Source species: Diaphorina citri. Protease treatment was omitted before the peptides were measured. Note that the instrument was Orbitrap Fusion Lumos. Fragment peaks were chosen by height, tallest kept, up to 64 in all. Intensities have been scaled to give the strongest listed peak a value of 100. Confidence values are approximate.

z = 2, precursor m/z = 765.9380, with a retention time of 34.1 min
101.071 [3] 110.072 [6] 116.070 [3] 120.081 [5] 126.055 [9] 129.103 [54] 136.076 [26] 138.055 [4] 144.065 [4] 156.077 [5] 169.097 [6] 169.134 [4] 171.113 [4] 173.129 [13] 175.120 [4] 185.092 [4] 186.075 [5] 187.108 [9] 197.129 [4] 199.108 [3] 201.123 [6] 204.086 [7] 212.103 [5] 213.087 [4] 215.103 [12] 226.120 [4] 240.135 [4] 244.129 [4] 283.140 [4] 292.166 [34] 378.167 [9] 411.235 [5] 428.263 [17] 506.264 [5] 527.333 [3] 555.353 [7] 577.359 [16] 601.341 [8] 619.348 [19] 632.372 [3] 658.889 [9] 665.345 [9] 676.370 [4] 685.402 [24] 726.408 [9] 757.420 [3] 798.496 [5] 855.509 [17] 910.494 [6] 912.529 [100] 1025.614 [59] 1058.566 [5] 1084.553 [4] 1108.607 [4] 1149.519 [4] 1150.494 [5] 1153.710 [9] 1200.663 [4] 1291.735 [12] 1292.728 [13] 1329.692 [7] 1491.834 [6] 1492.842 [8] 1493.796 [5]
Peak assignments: 175.120 (y1), 428.263 (y4), 527.333 (y5), 685.402 (y7), 855.509 (y9), 912.529 (y10), 1025.614 (y11), 1153.710 (y12), 577.359 (y12^2), 658.889 (y13^2), 215.103 (b2), 378.167 (b3), 506.264 (b4), 619.348 (b5), 676.370 (b6), 1200.663 (b12), 411.235 (y4-17), 601.341 (b5-18), 187.108 (a2), 757.420 (prec-17^2), 169.134 (internal-VP-28), 171.113 (internal-IG), 173.129 (internal-TV-28), 197.129 (internal-VP), 201.123 (internal-TV), 292.166 (internal-YK), 136.076 (imm(Y))
Peptide call: DVYKIGGIGTVPVGR
Confidence in the match: confident
Mods: none
Elemental formula: C69H115N19O20
Calculated mass: 1529.8566 Da
Intensity explained: 62%
Backbone bonds with an ion: 10 of 14
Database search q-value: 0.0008
Source protein: Elongation factor 1-alpha (LOC103514985, A0A1S3DCE5)
Residues: 252-266
Neutral mass: 1529.861 Da
Residues the ladder does not order: D1-V2, G7-I8, G9-T10, V13-G14